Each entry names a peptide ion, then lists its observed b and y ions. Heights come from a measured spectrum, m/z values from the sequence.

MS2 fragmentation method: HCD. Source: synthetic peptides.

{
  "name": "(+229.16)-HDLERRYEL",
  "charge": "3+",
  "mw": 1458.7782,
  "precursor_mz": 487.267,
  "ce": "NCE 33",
  "mass_to_charge": [489.772, 482.256, 433.230, 368.709, 132.102, 724.383, 367.229, 547.285, 241.632, 184.118, 298.174, 518.796, 362.695, 580.309],
  "rel": [100.0, 79.0, 30.0, 21.0, 7.0, 7.0, 6.0, 5.0, 4.0, 3.0, 3.0, 3.0, 2.0, 2.0],
  "ion": ["y7^2+", "b2", "y6^2+", "y5^2+", "y1", "b4", "b1", "y8^2+", "b2^2+", "b1^2+", "b3^2+", "b6^2+", "b4^2+", "y4"]
}

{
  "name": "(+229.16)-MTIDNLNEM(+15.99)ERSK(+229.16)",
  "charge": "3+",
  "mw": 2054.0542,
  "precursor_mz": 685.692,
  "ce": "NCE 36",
  "mass_to_charge": [917.496, 690.369, 804.412, 463.308, 361.211, 376.276, 462.258, 575.342, 310.208, 1031.539, 374.729, 683.353, 1160.582, 847.933, 1679.793, 448.247, 619.409, 840.400, 569.790, 626.332, 797.409],
  "rel": [100.0, 70.5, 51.1, 31.8, 23.9, 21.6, 21.6, 17.0, 14.8, 10.2, 9.1, 9.1, 8.0, 5.7, 5.7, 4.5, 4.5, 3.4, 2.3, 2.3, 2.3],
  "ion": ["b6", "b4", "b5", "y2", "b1", "y1", "b2", "b3", "y3^2+", "b7", "y4^2+", "y9^2+", "b8", "y12^2+", "b12", "y5^2+", "y3", "b12^2+", "y7^2+", "y8^2+", "y11^2+"]
}

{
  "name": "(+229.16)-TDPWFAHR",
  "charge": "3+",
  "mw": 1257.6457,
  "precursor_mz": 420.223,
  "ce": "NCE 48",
  "mass_to_charge": [446.245, 175.119, 331.218, 383.215, 312.178, 530.283, 156.593, 543.298, 192.111, 716.363],
  "rel": [100.0, 69.0, 26.0, 23.0, 14.0, 14.0, 7.0, 7.0, 1.0, 1.0],
  "ion": ["b2", "y1", "b1", "y3", "y2", "y4", "y2^2+", "b3", "y3^2+", "y5"]
}

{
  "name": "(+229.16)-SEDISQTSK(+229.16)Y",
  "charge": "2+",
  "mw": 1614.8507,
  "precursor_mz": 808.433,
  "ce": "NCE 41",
  "mass_to_charge": [561.272, 626.371, 674.356, 761.388, 727.419, 889.446, 446.245, 539.339, 942.509, 317.202, 990.494, 1055.593, 855.477, 1077.526, 1170.620, 717.896, 1299.663],
  "rel": [100.0, 17.0, 17.0, 16.0, 15.0, 14.0, 13.0, 12.0, 12.0, 10.0, 7.0, 7.0, 5.0, 4.0, 3.0, 2.0, 2.0],
  "ion": ["b3", "y3", "b4", "b5", "y4", "b6", "b2", "y2", "y6", "b1", "b7", "y7", "y5", "b8", "y8", "b9^2+", "y9"]
}

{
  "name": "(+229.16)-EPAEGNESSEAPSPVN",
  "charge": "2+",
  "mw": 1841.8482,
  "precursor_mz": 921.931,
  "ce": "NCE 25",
  "mass_to_charge": [513.267, 329.182, 1330.596, 584.304, 1259.559, 1514.681, 359.213, 1043.484, 956.452, 416.214, 656.345, 1130.516, 527.303, 827.410, 232.129, 713.346, 133.061, 800.378],
  "rel": [100.0, 90.0, 64.0, 32.0, 26.0, 15.0, 10.0, 9.0, 8.0, 7.0, 6.0, 5.0, 4.0, 4.0, 3.0, 3.0, 1.0, 1.0],
  "ion": ["y5", "y3", "b11", "y6", "b10", "b13", "b1", "b8", "b7", "y4", "b4", "b9", "b3", "b6", "y2", "y7", "y1", "y8"]
}

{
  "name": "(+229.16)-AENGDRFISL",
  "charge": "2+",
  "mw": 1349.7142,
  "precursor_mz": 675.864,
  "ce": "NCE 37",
  "mass_to_charge": [436.725, 635.388, 716.341, 219.134, 430.250, 610.317, 301.207, 566.801, 921.479, 510.259, 601.314, 1050.521, 132.102, 807.436],
  "rel": [100.0, 76.5, 70.6, 41.2, 41.2, 41.2, 35.3, 29.4, 29.4, 23.5, 17.7, 17.7, 11.8, 5.9],
  "ion": ["b6^2+", "y5", "b5", "y2", "b2", "b9^2+", "b1", "b8^2+", "y8", "b7^2+", "b4", "y9", "y1", "y7"]
}

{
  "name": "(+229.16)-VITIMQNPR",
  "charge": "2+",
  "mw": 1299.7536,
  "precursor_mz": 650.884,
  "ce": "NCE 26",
  "mass_to_charge": [972.530, 329.239, 859.445, 1029.596, 442.323, 272.172, 656.454, 915.553, 543.370, 787.495, 645.314, 758.398, 514.273, 175.119, 386.215],
  "rel": [100.0, 80.0, 52.0, 46.0, 36.0, 28.0, 26.0, 25.0, 22.0, 21.0, 18.0, 17.0, 8.0, 7.0, 5.0],
  "ion": ["y8", "b1", "y7", "b7", "b2", "y2", "b4", "b6", "b3", "b5", "y5", "y6", "y4", "y1", "y3"]
}

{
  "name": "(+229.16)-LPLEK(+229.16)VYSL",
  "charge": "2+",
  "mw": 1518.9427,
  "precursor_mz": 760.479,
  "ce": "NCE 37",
  "mass_to_charge": [343.254, 1177.703, 569.884, 520.349, 651.415, 838.524, 682.434, 967.566, 694.931, 553.391, 589.355, 1080.650, 219.134, 440.307, 132.102],
  "rel": [100.0, 79.0, 23.0, 20.0, 15.0, 13.0, 9.0, 9.0, 8.0, 5.0, 5.0, 4.0, 3.0, 3.0, 1.0],
  "ion": ["b1", "y8", "b6^2+", "b5^2+", "b7^2+", "y5", "b4", "y6", "b8^2+", "b3", "y8^2+", "y7", "y2", "b2", "y1"]
}

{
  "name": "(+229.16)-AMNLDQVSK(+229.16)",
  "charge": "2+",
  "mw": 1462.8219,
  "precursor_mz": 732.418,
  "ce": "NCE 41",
  "mass_to_charge": [774.402, 301.207, 546.291, 463.308, 432.248, 902.460, 376.276, 690.435, 562.376, 659.375, 805.462, 1001.529, 918.546, 1032.589, 1163.629, 1088.561],
  "rel": [100.0, 88.0, 73.0, 66.0, 49.0, 44.0, 36.0, 33.0, 25.0, 21.0, 18.0, 13.0, 7.0, 7.0, 7.0, 4.0],
  "ion": ["b5", "b1", "b3", "y2", "b2", "b6", "y1", "y4", "y3", "b4", "y5", "b7", "y6", "y7", "y8", "b8"]
}

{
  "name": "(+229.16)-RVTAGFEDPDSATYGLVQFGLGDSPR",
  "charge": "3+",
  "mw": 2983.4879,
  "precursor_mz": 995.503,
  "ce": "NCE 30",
  "mass_to_charge": [553.296, 898.936, 955.478, 976.485, 1245.659, 659.335, 1075.553, 1105.584, 848.426, 788.894, 1005.013, 701.358, 1069.042, 359.204, 738.370, 870.426, 1408.722, 702.852, 531.252, 1188.637, 1509.770, 1879.918, 1142.576, 1313.653, 1317.664, 495.782, 644.336, 940.463, 1475.733, 272.172, 1171.087, 1667.839, 474.231, 1227.629, 1576.781, 1580.807, 175.119, 1404.696, 488.746, 538.280, 704.865],
  "rel": [100.0, 42.0, 40.0, 39.0, 35.0, 31.0, 30.0, 30.0, 29.0, 28.0, 25.0, 24.0, 18.0, 16.0, 16.0, 16.0, 14.0, 12.0, 11.0, 9.0, 8.0, 8.0, 7.0, 7.0, 6.0, 5.0, 5.0, 5.0, 5.0, 4.0, 4.0, 4.0, 3.0, 3.0, 3.0, 3.0, 2.0, 2.0, 1.0, 1.0, 1.0],
  "ion": ["b8^2+", "b15^2+", "b16^2+", "y9", "y12", "b10^2+", "y10", "b8", "y8", "b13^2+", "b17^2+", "y7", "b18^2+", "y3", "b12^2+", "b14^2+", "y13", "b11^2+", "y5", "y11", "y14", "y18", "b19^2+", "b23^2+", "b10", "b7^2+", "y6", "y18^2+", "b12", "y2", "b20^2+", "y16", "y4", "b21^2+", "b13", "y15", "y1", "b11", "y9^2+", "y10^2+", "y13^2+"]
}